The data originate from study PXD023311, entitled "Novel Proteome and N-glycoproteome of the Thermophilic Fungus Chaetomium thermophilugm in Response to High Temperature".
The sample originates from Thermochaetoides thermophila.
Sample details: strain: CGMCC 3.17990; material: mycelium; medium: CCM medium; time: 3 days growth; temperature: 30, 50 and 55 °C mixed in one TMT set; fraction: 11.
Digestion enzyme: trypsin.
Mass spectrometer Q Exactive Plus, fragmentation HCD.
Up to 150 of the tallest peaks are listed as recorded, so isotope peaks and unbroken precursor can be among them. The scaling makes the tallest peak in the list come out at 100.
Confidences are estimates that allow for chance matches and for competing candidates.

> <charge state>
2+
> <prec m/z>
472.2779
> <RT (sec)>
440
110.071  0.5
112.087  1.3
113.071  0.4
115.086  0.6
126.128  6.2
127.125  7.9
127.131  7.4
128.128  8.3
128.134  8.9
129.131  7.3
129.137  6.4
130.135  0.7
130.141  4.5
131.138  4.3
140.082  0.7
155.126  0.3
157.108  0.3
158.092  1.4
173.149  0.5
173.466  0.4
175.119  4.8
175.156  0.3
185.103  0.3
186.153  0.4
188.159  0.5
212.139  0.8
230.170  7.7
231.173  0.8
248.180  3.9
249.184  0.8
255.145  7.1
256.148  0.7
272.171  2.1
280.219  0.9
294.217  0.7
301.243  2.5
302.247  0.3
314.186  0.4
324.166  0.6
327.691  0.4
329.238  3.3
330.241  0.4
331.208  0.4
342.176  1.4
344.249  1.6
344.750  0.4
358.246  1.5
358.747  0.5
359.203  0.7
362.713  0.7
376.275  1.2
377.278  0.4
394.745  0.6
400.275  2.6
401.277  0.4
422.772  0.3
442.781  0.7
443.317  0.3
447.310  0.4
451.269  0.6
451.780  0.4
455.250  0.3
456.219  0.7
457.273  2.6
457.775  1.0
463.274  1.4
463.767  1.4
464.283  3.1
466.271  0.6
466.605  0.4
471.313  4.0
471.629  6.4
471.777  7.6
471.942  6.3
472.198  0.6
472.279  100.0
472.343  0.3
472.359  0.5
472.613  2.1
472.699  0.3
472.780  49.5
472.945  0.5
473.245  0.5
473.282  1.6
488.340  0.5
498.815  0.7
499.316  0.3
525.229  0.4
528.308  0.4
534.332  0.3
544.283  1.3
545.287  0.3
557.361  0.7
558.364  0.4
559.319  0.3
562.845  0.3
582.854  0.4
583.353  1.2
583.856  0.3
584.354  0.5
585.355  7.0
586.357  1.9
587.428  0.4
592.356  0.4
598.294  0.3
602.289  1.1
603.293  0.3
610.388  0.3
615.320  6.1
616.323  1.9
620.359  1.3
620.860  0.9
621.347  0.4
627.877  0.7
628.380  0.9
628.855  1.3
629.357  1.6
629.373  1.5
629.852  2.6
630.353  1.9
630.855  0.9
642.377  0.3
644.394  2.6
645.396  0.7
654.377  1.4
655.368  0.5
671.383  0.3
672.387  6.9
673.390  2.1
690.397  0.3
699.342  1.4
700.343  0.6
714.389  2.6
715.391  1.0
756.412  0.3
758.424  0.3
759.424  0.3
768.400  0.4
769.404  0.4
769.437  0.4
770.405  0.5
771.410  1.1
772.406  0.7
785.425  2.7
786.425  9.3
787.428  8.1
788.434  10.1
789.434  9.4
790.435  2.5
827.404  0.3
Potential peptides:
  [+229.1629]-VAANSPR - 0.95
Monoisotopic mass: 942.5450 Da
Precursor error: -3.9 ppm
Intensity explained: 56%
Taxon: Chaetomium thermophilum
Observed mass: 942.541 Da
Explained peaks:
m/z 175.119: y1
m/z 272.171: y2
m/z 359.203: y3
m/z 544.283: y5
m/z 615.320: y6
m/z 329.238: b1
m/z 400.275: b2
m/z 585.355: b4
m/z 672.387: b5
m/z 769.437: b6
m/z 157.108: y1-H2O
m/z 158.092: y1-NH3
m/z 255.145: y2-NH3
m/z 342.176: y3-NH3
m/z 456.219: y4-NH3
m/z 598.294: y6-NH3
m/z 654.377: b5-H2O
m/z 301.243: a1
m/z 443.317: a3
m/z 557.361: a4
m/z 644.394: a5
m/z 463.274: prec-H2O^2
m/z 463.767: prec-NH3^2
m/z 472.279: prec^2
m/z 112.087: R-NH3 immonium
m/z 230.170: intact tag
m/z 126.128: reporter
m/z 127.125: reporter
m/z 127.131: reporter
m/z 128.128: reporter
m/z 128.134: reporter
m/z 129.131: reporter
m/z 129.137: reporter
m/z 130.135: reporter
m/z 130.141: reporter
m/z 131.138: reporter
m/z 231.173: intact tag+i
m/z 256.148: y2-NH3+i
m/z 302.247: a1+i
m/z 330.241: b1+i
m/z 401.277: b2+i
m/z 545.287: y5+i
m/z 558.364: a4+i
m/z 586.357: b4+i
m/z 616.323: y6+i
m/z 645.396: a5+i
m/z 673.390: b5+i